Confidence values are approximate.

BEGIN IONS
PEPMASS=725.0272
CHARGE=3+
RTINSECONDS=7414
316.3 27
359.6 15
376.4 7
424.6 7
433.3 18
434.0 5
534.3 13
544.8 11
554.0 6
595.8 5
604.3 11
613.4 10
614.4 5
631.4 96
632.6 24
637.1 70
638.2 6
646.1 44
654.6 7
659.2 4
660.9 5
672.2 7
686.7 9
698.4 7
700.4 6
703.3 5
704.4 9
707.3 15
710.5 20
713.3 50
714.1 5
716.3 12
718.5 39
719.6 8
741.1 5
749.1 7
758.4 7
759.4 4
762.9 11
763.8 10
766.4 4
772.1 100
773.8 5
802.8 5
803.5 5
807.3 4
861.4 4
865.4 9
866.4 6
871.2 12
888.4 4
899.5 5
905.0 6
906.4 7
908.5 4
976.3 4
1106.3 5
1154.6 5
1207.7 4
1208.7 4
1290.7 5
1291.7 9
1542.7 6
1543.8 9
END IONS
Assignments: y1 +K(+229.16) 376.4, y2 +G 433.3, y3 +T 534.3, y4 +P 631.4, y4^2+ 316.3, y5 +S 718.5, y5^2+ 359.6, y6 +F 865.4, b5 672.2, b7 +SF 906.4, b9 +SL 1106.3, b10^2+ +T 604.3, b13 +TFS 1542.7, b13^2+ 772.1, b15^2+ +PT 871.2, b16^2+ +G 899.5, y4-H2O 613.4, y5-H2O 700.4, b9-H2O^2+ 544.8, b11-H2O^2+ 646.1, b13-H2O^2+ 762.9, y4 13C 632.6, y5 13C 719.6
Match: (+42.01)-AEHEYSFSLTTFSPTGK(+229.16) (almost certain)
Modified residues: acetylation on the N-terminus and a TMT 6/10/11-plex tag on K17
Error: +0.9 ppm
Bonds covered: 10 of 16
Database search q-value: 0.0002
Source protein: Proteasome subunit alpha type (PAPYR_948, A0ABQ8UUW4)
Species: Paratrimastix pyriformis
Measured neutral mass: 2172.060 Da

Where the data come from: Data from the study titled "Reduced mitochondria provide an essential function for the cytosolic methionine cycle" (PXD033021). Biological source: Paratrimastix pyriformis. Sample conditions: material: cells; tmt channels: differential centrifugation subcellular fractions (LOPIT). Proteins were cut into peptides with trypsin. How were the spectra acquired? On Orbitrap Fusion, using CID. Fragments were measured at unit resolution, so match them within 0.5 m/z.